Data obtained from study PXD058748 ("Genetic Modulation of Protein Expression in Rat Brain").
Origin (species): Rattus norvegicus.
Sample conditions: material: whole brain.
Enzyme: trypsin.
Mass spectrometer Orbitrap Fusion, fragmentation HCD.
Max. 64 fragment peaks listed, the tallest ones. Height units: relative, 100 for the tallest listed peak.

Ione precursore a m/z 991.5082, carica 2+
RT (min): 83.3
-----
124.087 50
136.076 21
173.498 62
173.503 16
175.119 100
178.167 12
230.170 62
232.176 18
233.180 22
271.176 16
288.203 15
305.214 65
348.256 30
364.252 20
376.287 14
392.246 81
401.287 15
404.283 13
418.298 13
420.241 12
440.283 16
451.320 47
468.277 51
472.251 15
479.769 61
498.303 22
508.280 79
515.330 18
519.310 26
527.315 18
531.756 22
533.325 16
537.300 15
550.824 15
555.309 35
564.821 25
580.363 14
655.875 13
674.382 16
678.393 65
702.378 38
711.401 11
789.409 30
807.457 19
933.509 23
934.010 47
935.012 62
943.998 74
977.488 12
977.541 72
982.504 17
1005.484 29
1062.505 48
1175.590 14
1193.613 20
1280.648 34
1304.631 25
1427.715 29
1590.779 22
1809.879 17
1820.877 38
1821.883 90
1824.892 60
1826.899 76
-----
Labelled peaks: [(175.119, "y1"), (288.203, "y2"), (401.287, "y3"), (515.330, "y4"), (678.393, "y5"), (977.541, "y8"), (1193.613, "y10"), (1280.648, "y11"), (1427.715, "y12"), (1590.779, "y13"), (392.246, "b1"), (555.309, "b2"), (702.378, "b3"), (789.409, "b4"), (1005.484, "b6"), (1062.505, "b7"), (1175.590, "b8"), (1304.631, "b9"), (271.176, "y2-17"), (498.303, "y4-17"), (537.300, "b2-18"), (364.252, "a1"), (527.315, "a2"), (674.382, "a3"), (977.488, "a6"), (982.504, "parent-18^2"), (136.076, "imm(Y)"), (305.214, "tag ion")]
ID: (+304.21)-SYFSSEGIEYNIIR (0.99)
Theoretical neutral mass: 1981.0117 Da
Precursor mass error: -5.0 ppm
Matched intensity: 42%
Cleavages seen: 12 of 13
Organism: Rattus norvegicus
Neutral mass: 1981.002 Da
Order not fixed by the main ion series: S5-E6